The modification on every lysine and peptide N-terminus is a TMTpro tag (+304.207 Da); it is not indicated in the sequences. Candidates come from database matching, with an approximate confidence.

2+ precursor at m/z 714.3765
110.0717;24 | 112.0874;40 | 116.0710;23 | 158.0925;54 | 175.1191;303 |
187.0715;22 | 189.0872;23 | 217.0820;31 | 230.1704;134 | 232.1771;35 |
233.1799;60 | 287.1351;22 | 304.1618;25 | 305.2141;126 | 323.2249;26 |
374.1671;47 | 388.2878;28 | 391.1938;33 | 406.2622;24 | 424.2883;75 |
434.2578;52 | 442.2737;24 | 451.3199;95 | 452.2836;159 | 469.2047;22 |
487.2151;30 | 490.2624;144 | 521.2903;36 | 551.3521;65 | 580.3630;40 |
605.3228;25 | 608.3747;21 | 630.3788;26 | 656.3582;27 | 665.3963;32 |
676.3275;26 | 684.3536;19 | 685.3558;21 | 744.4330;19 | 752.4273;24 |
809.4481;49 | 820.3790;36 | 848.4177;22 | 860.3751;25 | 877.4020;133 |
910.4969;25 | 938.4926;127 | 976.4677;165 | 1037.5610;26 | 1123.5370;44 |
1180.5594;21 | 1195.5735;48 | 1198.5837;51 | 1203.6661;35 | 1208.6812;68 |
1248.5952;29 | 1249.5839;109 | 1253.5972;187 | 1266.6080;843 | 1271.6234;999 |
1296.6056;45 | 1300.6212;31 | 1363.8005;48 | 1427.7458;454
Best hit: FVGGSGQ[Deamidated]VSER
Certainty: 99%
Modified residues: deamidation on Q7
Formula: C55[13C]7H99N15[15N]2O21
Monoisotopic mass: 1426.7377 Da
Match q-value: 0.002
Neutral mass: 1426.738 Da
Order not shown by the fragments: none
Peak assignments:
ion	m/z
immonium R-NH3	112.0874
y1-NH3	158.0925
y1	175.1191
y2-NH3	287.1351
y2	304.1618
whole tag	305.2141
y3-NH3	374.1671
y3	391.1938
a1	424.2883
b1	452.2836
y4	490.2624
b2	551.3521
b3	608.3747
b4	665.3963
y6	676.3275
b5	752.4273
b6	809.4481
y8	820.3790
y9-NH3	860.3751
y9	877.4020
a7	910.4969
b7	938.4926
y10	976.4677
b8	1037.5610
p	1427.7458

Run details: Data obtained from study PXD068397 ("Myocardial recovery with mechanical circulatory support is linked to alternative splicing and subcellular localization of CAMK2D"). The sample was taken from Homo sapiens. enzyme=trypsin. The instrument was Q Exactive HF-X. Multiply charged fragments may be listed at their singly charged m/z, since the data were charge-deconvoluted.